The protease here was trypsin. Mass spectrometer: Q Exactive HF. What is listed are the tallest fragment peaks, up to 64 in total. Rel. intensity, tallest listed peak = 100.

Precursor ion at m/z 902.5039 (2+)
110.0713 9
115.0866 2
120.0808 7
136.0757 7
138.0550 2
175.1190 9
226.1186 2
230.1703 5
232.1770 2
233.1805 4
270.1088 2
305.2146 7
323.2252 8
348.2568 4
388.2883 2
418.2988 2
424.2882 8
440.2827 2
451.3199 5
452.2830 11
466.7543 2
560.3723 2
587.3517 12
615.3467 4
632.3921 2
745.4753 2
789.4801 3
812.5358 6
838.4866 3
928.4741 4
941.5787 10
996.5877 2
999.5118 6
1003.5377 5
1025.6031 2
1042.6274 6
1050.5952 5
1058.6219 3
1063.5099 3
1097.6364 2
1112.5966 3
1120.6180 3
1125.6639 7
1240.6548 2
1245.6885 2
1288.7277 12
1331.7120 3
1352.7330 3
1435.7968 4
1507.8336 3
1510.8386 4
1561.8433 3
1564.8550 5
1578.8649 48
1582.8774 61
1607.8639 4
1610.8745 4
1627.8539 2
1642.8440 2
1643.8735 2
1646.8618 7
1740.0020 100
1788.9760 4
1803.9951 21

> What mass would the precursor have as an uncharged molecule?
Using (m/z − 1.00728) × 2, the mass is 1802.993 Da.

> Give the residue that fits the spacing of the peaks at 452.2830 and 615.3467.
The gap is 163.0637, which matches tyrosine (Y), residue mass 163.0633.

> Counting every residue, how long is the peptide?
Residues: 12.

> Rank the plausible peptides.
[TMTpro]-FYM[Oxidation]TEAIQLIVR, high

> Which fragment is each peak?
m/z 175.1190: y1
m/z 812.5358: y7
m/z 941.5787: y8
m/z 1042.6274: y9
m/z 1352.7330: y11
m/z 452.2830: b1
m/z 615.3467: b2
m/z 1063.5099: b6
m/z 1025.6031: y9-NH3
m/z 1125.6639: y10-CH4SO
m/z 1288.7277: y11-CH4SO
m/z 928.4741: b5-CH4SO
m/z 999.5118: b6-CH4SO
m/z 1112.5966: b7-CH4SO
m/z 1240.6548: b8-CH4SO
m/z 424.2882: a1
m/z 587.3517: a2
m/z 1803.9951: p
m/z 120.0808: imm(F)
m/z 136.0757: imm(Y)
m/z 305.2146: whole tag

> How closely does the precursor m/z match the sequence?
Taking 902.5035 as the calculated m/z, the error equals +0.4 ppm.

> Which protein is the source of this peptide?
Phosphoglucomutase-1 (Pgm1, P38652), residues 65 to 76.

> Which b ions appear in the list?
b1, b2 and b6.